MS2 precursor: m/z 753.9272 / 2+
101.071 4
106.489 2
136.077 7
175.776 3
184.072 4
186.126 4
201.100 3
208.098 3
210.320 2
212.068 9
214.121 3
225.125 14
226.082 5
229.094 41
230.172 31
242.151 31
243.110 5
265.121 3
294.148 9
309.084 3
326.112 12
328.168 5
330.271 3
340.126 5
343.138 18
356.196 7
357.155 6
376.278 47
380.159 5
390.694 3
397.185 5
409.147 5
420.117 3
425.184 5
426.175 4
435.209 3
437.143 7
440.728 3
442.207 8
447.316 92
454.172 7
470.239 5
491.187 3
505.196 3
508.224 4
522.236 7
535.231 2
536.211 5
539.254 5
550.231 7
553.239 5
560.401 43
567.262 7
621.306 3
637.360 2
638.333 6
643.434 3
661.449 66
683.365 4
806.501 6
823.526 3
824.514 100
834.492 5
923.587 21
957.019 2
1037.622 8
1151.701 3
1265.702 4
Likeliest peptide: LQNNNVYTIAK[TMT6plex] - secure
Mass error: -0.4 ppm
Intensity explained: 75%
Bond coverage: 9 of 10
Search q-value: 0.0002
Taxon: Mus musculus
Measured neutral mass: 1505.840 Da
Residues the ladder does not order: L1-Q2
Peak labels: y5 = 824.514, y2 = 447.316, y4 = 661.449, y1 = 376.278, y3 = 560.401, int NN = 229.094, b2 = 242.151, whole tag = 230.172, y6 = 923.587, int NNN = 343.138, b2-17 = 225.125, int NNNV = 442.207, y7 = 1037.622, b3 = 356.196, imm Y = 136.077, int QNN = 357.155, y5-18 = 806.501, int QN = 243.110, b4 = 470.239, imm Q = 101.071, y9 = 1265.702, int NV-28 = 186.126, int NV = 214.121, int NN-28 = 201.100, y4-18 = 643.434, int YT = 265.121

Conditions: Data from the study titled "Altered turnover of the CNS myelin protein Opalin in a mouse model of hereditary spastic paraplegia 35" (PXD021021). Organism of origin: Mus musculus. The study asks how loss of fatty acid 2-hydroxylase (FA2H), the cause of spastic paraplegia 35, changes the protein make-up of central nervous system myelin. Brain myelin from wild-type and FA2H knockout mice aged 6, 13 and 17 months was compared by TMT-labelled quantitative proteomics. The proteins underwent trypsin digestion. Spectra from LTQ Orbitrap Velos. Where isotope peaks gave a fragment's charge, it was converted to its singly charged m/z.